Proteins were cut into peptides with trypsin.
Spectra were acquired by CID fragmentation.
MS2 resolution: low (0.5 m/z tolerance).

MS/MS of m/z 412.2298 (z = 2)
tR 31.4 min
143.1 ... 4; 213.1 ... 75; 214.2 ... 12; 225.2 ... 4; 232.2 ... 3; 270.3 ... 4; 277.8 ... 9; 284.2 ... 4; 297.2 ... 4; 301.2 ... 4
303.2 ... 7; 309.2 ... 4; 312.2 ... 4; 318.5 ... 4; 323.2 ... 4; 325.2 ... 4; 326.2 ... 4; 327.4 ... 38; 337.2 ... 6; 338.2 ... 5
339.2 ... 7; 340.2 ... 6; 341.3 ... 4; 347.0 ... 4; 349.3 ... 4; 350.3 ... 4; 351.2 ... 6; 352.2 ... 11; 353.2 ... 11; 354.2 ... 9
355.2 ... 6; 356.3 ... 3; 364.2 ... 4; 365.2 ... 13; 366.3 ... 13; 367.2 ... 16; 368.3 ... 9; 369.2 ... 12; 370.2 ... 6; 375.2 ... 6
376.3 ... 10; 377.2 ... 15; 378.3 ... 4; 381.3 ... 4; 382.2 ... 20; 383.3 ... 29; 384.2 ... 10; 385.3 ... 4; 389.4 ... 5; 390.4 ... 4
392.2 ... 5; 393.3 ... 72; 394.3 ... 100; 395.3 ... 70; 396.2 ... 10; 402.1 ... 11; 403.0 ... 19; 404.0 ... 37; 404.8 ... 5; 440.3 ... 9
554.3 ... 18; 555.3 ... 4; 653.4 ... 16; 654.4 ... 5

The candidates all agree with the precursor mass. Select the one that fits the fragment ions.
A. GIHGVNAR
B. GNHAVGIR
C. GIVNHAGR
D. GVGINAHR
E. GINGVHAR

C. The matched b and y ions number 6 for A, 4 for B, 12 for C, 5 for D and 5 for E.

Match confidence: 0.98
Explained peaks:
* 143.1 = a2
* 232.2 = y2
* 270.3 = b3
* 277.8 = y5++
* 303.2 = y3
* 327.4 = y6++
* 366.3 = b4-H2O
* 367.2 = b4-NH3
* 440.3 = y4
* 554.3 = y5
* 555.3 = y5 iso1
* 653.4 = y6
* 654.4 = y6 iso1